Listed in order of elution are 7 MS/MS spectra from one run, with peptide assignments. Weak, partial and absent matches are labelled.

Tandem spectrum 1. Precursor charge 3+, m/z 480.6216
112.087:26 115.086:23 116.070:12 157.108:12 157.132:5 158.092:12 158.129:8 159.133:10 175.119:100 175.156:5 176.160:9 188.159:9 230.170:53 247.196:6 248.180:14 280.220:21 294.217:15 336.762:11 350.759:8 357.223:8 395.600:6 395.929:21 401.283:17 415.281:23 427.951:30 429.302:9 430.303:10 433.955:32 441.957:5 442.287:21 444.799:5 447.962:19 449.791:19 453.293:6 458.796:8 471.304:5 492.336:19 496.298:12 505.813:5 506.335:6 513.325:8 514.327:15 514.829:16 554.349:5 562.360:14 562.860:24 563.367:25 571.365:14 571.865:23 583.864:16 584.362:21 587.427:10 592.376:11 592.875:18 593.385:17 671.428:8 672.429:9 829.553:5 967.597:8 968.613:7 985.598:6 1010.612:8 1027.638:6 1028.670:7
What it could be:
1. (+229.16)-K(+229.16)LGNS(+79.97)LLR as its M+1 isotope | 0.70
Labelled peaks:
- 175.119: y1 +R
- 401.283: y3 +LL
- 587.427: b1 +(+229.16)-K(+229.16)
- 294.217: b1^2+
- 350.759: b2^2+ +L
- 157.108: y1-H2O
- 158.092: y1-NH3
- 112.087: immonium R-NH3
- 230.170: cleaved tag

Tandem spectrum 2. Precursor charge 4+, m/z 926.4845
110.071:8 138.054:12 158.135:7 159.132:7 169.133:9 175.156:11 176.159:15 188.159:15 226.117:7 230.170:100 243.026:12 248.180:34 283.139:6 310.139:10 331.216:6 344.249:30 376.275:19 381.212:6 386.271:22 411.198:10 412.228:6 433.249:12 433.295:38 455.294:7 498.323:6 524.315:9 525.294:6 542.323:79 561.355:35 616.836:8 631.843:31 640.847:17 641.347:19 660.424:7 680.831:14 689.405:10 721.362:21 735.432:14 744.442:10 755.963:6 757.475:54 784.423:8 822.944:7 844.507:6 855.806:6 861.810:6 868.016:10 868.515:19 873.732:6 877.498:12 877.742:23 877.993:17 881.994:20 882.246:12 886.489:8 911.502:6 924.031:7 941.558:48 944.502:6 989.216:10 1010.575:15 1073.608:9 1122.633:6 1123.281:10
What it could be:
1. (+229.16)-RSS(+79.97)PSARPPDVPGQQPQAAK(+229.16)S(+79.97)PSPVQGK(+229.16) as its M+1 isotope | 0.50
2. (+229.16)-RS(+79.97)SPSARPPDVPGQQPQAAK(+229.16)S(+79.97)PSPVQGK(+229.16) as its M+1 isotope | 0.20
3. (+229.16)-RSS(+79.97)PSARPPDVPGQ(+0.98)QPQAAK(+229.16)S(+79.97)PSPVQGK(+229.16) | 0.10
4. (+229.16)-RSSPS(+79.97)ARPPDVPGQQPQAAK(+229.16)S(+79.97)PSPVQGK(+229.16) as its M+1 isotope | 0.05
Labelled peaks for the leading candidate:
- 376.275: y1 +K(+229.16)
- 433.295: y2 +G
- 561.355: y3 +Q
- 660.424: y4 +V
- 757.475: y5 +P
- 844.507: y6 +S
- 941.558: y7 +P
- 386.271: b1 +(+229.16)-R
- 680.831: b10^2+
- 1010.575: y8-H3PO4
- 868.016: y13-H3PO4^2+
- 455.294: b2-H2O
- 542.323: b3-H3PO4
- 631.843: b10-H3PO4^2+
- 721.362: b11-H2O^2+
- 226.117: QP internal
- 283.139: PGQ internal
- 310.139: PPD internal
- 381.212: PSPV internal
- 411.198: PGQQ internal
- 412.228: PSAR internal
- 230.170: cleaved tag
- 868.515: y13-H3PO4^2+ isotope

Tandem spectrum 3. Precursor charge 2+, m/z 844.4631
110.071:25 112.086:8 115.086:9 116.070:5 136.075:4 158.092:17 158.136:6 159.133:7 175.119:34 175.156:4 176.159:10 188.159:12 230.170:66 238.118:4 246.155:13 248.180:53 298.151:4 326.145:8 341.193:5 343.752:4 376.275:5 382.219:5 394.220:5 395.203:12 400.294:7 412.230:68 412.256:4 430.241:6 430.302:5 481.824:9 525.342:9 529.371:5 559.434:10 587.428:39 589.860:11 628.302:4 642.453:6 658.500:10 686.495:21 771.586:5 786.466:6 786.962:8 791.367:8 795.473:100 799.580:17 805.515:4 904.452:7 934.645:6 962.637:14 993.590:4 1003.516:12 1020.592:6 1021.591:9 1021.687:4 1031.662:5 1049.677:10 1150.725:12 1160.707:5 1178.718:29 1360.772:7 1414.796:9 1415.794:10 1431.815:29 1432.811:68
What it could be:
1. (+229.16)-K(+229.16)VIYSQ(+0.98)PS(+79.97)AR | 0.90
Labelled peaks:
- 175.119: y1 +R
- 246.155: y2 +A
- 587.428: b1 +(+229.16)-K(+229.16)
- 686.495: b2 +V
- 799.580: b3 +I
- 962.637: b4 +Y
- 1049.677: b5 +S
- 525.342: b5^2+
- 1178.718: b6 +Q(+0.98)
- 589.860: b6^2+
- 158.092: y1-NH3
- 412.230: y4-H3PO4
- 628.302: y6-H3PO4
- 791.367: y7-H3PO4
- 904.452: y8-H3PO4
- 1003.516: y9-H3PO4
- 1031.662: b5-H2O
- 1160.707: b6-H2O
- 559.434: a1
- 658.500: a2
- 771.586: a3
- 934.645: a4
- 1021.687: a5
- 1150.725: a6
- 795.473: precursor-H3PO4^2+
- 112.086: immonium R-NH3
- 136.075: immonium Y
- 230.170: cleaved tag

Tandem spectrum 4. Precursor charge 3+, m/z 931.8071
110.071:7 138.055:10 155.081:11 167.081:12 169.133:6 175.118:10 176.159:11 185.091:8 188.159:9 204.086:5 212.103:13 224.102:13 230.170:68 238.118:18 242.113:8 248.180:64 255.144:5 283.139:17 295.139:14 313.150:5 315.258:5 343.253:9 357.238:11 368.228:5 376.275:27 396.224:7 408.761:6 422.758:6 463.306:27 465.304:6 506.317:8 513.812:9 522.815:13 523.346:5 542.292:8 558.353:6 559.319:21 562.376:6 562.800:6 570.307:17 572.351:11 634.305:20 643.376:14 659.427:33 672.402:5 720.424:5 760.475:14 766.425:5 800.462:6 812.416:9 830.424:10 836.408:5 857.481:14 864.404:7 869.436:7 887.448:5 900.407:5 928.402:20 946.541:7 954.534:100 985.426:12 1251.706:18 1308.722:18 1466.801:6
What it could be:
1. (+229.16)-K(+229.16)GS(+79.97)MISVMSSEGNADTPVSK(+229.16) as its M+1 isotope | 0.90
Labelled peaks:
- 376.275: y1 +K(+229.16)
- 463.306: y2 +S
- 562.376: y3 +V
- 659.427: y4 +P
- 760.475: y5 +T
- 946.541: y7 +AD
- 869.436: y15^2+
- 357.238: b3-H3PO4^2+
- 422.758: b4-H3PO4^2+
- 522.815: b6-H3PO4^2+
- 562.800: b6-H2O^2+
- 572.351: b7-H3PO4^2+
- 230.170: cleaved tag

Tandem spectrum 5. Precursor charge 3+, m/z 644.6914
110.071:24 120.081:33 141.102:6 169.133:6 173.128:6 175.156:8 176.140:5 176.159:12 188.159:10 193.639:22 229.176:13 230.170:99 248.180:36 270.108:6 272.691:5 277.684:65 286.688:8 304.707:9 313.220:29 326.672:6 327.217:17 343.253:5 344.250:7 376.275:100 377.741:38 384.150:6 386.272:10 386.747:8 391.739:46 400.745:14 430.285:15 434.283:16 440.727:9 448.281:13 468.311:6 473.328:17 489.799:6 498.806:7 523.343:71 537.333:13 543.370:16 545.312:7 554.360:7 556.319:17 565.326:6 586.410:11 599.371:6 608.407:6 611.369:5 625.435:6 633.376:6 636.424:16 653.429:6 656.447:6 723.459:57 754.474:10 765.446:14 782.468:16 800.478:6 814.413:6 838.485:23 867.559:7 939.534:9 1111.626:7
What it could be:
1. (+229.16)-RVS(+79.97)VELTNSLFK(+229.16) as its M+1 isotope | 0.60
Labelled peaks:
- 376.275: y1 +K(+229.16)
- 523.343: y2 +F
- 636.424: y3 +L
- 723.459: y4 +S
- 386.272: b1 +(+229.16)-R
- 193.639: b1^2+
- 326.672: b3^2+ +VS(+79.97)
- 440.727: b5^2+ +VE
- 468.311: b2-NH3
- 554.360: b3-H3PO4
- 277.684: b3-H3PO4^2+
- 653.429: b4-H3PO4
- 327.217: b4-H3PO4^2+
- 782.468: b5-H3PO4
- 391.739: b5-H3PO4^2+
- 448.281: b6-H3PO4^2+
- 498.806: b7-H3PO4^2+
- 120.081: immonium F
- 230.170: cleaved tag

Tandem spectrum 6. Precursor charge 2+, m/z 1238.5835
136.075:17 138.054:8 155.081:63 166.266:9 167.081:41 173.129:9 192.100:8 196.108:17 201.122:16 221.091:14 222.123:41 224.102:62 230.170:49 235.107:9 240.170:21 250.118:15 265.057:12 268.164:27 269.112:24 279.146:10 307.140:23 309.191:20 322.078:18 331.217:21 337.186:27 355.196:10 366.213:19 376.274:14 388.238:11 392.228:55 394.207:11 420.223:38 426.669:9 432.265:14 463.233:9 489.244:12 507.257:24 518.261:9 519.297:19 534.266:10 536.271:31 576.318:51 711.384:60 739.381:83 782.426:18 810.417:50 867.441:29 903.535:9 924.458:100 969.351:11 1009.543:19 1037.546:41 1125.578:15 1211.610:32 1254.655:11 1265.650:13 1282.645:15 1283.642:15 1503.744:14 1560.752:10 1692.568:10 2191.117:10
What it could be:
1. (+229.16)-TTSGYAGGLSSAYGGLTS(+79.97)PGLSY | 0.80
2. (+229.16)-TTSGYAGGLSSAYGGLT(+79.97)SPGLSY | 0.15
Same sequence; the site is what is uncertain.
Labelled peaks for the leading candidate:
- 269.112: y2 +SY
- 536.271: y5 +PGL
- 331.217: b1 +(+229.16)-T
- 432.265: b2 +T
- 519.297: b3 +S
- 576.318: b4 +G
- 739.381: b5 +Y
- 810.417: b6 +A
- 867.441: b7 +G
- 924.458: b8 +G
- 1037.546: b9 +L
- 1211.610: b11 +SS
- 1282.645: b12 +A
- 518.261: y5-H2O
- 711.384: a5
- 782.426: a6
- 1009.543: a9
- 1254.655: a12
- 268.164: PGL internal
- 322.078: S(+79.97)PG internal
- 355.196: PGLS internal
- 136.075: immonium Y
- 230.170: cleaved tag
- 1283.642: b12 isotope

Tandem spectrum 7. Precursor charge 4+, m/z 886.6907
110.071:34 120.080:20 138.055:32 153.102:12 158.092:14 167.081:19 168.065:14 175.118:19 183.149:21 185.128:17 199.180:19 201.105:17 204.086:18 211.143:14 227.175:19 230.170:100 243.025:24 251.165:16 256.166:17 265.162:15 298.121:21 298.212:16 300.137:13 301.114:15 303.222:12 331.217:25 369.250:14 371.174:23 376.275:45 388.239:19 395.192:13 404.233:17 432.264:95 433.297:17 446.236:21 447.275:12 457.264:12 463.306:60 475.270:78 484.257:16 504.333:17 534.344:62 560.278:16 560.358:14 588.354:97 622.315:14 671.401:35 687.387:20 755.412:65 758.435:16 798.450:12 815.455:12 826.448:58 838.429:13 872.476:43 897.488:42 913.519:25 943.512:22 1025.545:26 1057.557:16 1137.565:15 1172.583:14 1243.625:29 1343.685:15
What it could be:
1. (+229.16)-TTPPEAAQN(+0.98)GQS(+79.97)PMAALILVADNAGGSHASK(+229.16) | 0.70
2. (+229.16)-TTPPEAAQNGQS(+79.97)PMAALILVADNAGGSHASK(+229.16) as its M+1 isotope | 0.15
The extra dalton could be deamidation or an isotope peak.
Labelled peaks for the leading candidate:
- 376.275: y1 +K(+229.16)
- 463.306: y2 +S
- 534.344: y3 +A
- 671.401: y4 +H
- 758.435: y5 +S
- 815.455: y6 +G
- 872.476: y7 +G
- 943.512: y8 +A
- 1057.557: y9 +N
- 1172.583: y10 +D
- 1243.625: y11 +A
- 622.315: y11^2+
- 331.217: b1 +(+229.16)-T
- 432.264: b2 +T
- 755.412: b5 +PPE
- 826.448: b6 +A
- 897.488: b7 +A
- 1025.545: b8 +Q
- 303.222: a1
- 798.450: a6
- 185.128: AL internal
- 199.180: LI-CO internal
- 227.175: LI internal
- 256.166: AAL internal
- 298.212: ALI internal
- 300.137: PMA internal
- 301.114: QN(+0.98)G internal
- 369.250: AALI internal
- 371.174: PMAA internal
- 395.192: PPEA internal
- 484.257: PMAAL internal
- 110.071: immonium H
- 230.170: cleaved tag

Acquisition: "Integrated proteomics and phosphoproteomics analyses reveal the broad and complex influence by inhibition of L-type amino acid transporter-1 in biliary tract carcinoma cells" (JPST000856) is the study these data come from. Taxon: Homo sapiens. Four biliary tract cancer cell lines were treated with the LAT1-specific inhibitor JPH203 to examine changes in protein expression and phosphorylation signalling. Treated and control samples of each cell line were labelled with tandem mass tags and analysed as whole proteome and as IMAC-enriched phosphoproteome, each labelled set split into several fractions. Sample conditions: strain: KKU-213; material: biliary tract cancer cells; extract: IMAC phosphopeptide enrichment. The digesting enzyme was trypsin. Spectra from Q Exactive.